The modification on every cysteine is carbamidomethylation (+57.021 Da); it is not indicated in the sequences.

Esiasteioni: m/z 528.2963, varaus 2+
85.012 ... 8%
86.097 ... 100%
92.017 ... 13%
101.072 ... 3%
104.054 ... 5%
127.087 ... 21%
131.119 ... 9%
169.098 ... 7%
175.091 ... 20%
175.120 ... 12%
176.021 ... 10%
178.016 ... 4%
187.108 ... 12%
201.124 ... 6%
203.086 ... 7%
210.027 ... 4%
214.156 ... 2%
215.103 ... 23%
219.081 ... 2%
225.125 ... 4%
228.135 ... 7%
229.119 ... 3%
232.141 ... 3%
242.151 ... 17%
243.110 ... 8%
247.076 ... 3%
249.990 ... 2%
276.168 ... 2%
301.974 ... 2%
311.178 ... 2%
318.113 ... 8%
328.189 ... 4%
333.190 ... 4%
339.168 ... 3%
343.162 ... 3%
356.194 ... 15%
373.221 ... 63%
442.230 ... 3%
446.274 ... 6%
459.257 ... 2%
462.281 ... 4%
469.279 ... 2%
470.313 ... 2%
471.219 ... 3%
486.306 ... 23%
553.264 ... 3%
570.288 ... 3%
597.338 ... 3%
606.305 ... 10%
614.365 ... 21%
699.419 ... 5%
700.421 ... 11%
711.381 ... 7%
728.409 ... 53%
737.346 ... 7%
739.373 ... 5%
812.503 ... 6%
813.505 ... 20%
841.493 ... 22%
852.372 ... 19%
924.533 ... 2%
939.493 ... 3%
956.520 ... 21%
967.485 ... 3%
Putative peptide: VDINQIPTR
Match probability: 0.99
Other contenders: none found
PTMs: none; Formula: C45H78N14O15; Share of listed intensity explained: 65%; Backbone bonds with an ion: 8 of 8; Observed mass: 1054.578 Da
Interpreted peaks: y1 = 175.12; y2 = 276.17; y3 = 373.22; y4 = 486.31; y5 = 614.37; y6 = 728.41; y7 = 841.49; y8 = 956.52; b2 = 215.10; b3 = 328.19; b4 = 442.23; b5 = 570.29; y3-17 = 356.19; y4-17 = 469.28; y5-17 = 597.34; y6-17 = 711.38; y8-17 = 939.49; b5-17 = 553.26; a2 = 187.11; internal DI-28 = 201.12; internal QI-28 = 214.16; internal IN = 228.14; internal DI = 229.12; internal QI = 242.15; internal NQ = 243.11; internal DIN = 343.16; internal DINQ = 471.22; L/I immonium = 86.10; Q immonium = 101.07

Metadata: The peptides result from digestion with trypsin. Analysis was carried out on Q Exactive.